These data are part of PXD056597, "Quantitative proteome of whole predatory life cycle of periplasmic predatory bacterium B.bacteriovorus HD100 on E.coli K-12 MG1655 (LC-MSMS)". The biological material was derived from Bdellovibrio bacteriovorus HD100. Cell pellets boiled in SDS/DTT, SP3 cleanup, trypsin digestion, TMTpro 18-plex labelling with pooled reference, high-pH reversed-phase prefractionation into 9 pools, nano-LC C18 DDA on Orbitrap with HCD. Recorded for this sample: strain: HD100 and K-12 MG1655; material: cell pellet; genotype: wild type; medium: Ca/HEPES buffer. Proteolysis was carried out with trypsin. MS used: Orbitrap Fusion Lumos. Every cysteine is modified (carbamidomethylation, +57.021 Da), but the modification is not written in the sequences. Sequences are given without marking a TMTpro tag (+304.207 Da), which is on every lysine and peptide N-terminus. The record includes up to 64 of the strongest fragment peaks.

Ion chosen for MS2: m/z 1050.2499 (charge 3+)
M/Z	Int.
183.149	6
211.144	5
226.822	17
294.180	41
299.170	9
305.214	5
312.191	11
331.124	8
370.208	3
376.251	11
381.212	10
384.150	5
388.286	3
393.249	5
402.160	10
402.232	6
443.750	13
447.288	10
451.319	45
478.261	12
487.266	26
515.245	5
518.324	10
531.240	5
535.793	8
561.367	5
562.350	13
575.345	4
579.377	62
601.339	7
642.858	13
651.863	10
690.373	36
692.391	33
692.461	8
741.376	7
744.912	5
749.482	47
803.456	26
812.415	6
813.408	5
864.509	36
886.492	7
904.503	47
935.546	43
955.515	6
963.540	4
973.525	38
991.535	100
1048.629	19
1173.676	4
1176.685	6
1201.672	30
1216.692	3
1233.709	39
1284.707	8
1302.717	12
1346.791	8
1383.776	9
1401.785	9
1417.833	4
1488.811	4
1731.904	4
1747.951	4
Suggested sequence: AAAGDLTSPITVSGADAIGQLADGIQK (0.99)
Modifications: only the fixed ones
Molecular formula: C124[13C]14H232N32[15N]4O46
Theoretical neutral mass: 3147.7273 Da
Matched intensity: 79%
Bond coverage: 23 of 26
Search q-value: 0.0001
Measured neutral mass: 3147.728 Da
Fragment assignments:
mz,ion
183.149,PI-28 internal
211.144,PI internal
294.180,PIT-18 internal
299.170,IGQ internal
305.214,whole tag
312.191,PIT internal
331.124,SGAD internal
370.208,AIGQ internal
376.251,b1
447.288,b2
451.319,y1
518.324,b3
561.367,y2-18
562.350,y2-17
575.345,b4
579.377,y2
690.373,b5
692.461,y3
749.482,y4
803.456,b6
864.509,y5
886.492,b7-18
904.503,b7
935.546,y6
963.540,a8
973.525,b8-18
991.535,b8
1048.629,y7
1173.676,a10
1176.685,y8
1201.672,b10
1216.692,y9-17
1233.709,y9
1284.707,b11-18
1302.717,b11
1346.791,y10
1383.776,b12-18
1401.785,b12
1417.833,y11
1488.811,b13
1731.904,b16
1747.951,y15